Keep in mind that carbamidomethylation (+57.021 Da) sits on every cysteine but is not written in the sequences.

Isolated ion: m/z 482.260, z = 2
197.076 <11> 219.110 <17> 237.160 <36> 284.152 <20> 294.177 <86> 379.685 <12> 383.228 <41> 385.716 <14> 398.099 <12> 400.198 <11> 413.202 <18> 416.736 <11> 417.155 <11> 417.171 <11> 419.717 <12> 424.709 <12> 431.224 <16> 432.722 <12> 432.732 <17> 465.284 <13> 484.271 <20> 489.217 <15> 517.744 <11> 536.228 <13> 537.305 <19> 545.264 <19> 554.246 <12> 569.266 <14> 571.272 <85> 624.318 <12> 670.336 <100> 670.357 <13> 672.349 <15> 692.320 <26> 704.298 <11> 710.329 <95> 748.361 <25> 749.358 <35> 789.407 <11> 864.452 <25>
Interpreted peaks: y2 +FK 294.177, y6 710.329, y7++ +K 419.717, b3 +[Delta:H(2)C(2)]-VKE 383.228, b4 +T 484.271, b6 +AD 670.336, y6-H2O 692.320, b2-NH3 237.160, b5-H2O 537.305, b7-H2O++ 400.198, internal ETAD 417.155
Best match: [Delta:H(2)C(2)]-VKETADFK (prob. 90%)
Intensity explained: 47%; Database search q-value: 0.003; Protein: Filamin-A (FLNA, P21333); Species: Homo sapiens; Precursor neutral mass: 962.505 Da; Order taken from the database: A5-D6, F7-K8

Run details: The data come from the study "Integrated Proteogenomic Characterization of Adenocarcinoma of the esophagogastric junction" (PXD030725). The material is from Homo sapiens. Experimental condition: material: esophagogastric junction tissue. Proteolysis was carried out with trypsin. MS/MS acquired on autoflex.